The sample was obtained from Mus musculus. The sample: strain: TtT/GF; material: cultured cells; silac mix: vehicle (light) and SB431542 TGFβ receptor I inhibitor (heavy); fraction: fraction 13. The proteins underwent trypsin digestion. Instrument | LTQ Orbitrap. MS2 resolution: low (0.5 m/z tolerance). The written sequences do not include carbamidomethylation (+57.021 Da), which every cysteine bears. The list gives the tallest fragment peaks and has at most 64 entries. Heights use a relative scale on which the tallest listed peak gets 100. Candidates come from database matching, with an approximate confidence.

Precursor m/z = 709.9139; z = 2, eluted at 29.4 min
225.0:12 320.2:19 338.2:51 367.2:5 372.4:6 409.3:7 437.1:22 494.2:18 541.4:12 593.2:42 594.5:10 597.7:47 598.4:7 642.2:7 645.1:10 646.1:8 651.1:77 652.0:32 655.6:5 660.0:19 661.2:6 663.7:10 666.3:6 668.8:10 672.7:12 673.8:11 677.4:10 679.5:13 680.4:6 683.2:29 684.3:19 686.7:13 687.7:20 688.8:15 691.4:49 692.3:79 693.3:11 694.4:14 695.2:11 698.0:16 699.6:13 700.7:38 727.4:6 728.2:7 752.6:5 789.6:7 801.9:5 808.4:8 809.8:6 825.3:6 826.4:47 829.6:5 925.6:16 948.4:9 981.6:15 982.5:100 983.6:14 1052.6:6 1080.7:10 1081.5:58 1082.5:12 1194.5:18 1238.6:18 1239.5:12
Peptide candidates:
1) SHLVGVK(+6)PVEADR(+6) [0.99]
Formula: C49[13C]12H103N19O19
Calculated mass: 1417.8080 Da
Precursor mass error: +3.7 ppm
Intensity explained: 55%
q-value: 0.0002
Protein: Protein transport protein Sec16A (Sec16a, E9QAT4)
Organism: Mus musculus
Precursor neutral mass: 1417.813 Da
Residues the ladder does not order: P8-E10, A11-D12
Annotation: 367.2 -> y_3 | 692.3 -> y_6 | 826.4 -> y_7 | 982.5 -> y_9 | 1081.5 -> y_10 | 541.4 -> y_10^2 | 1194.5 -> y_11 | 597.7 -> y_11^2 | 666.3 -> y_12^2 | 225.0 -> b_2 | 338.2 -> b_3 | 437.1 -> b_4 | 494.2 -> b_5 | 593.2 -> b_6 | 727.4 -> b_7 | 1052.6 -> b_10 | 1238.6 -> b_12 | 808.4 -> y_7-18 | 320.2 -> b_3-18 | 409.3 -> a_4 | 700.7 -> precursor-18^2 | 693.3 -> y_6 13C | 983.6 -> y_9 13C | 1082.5 -> y_10 13C | 1239.5 -> b_12 13C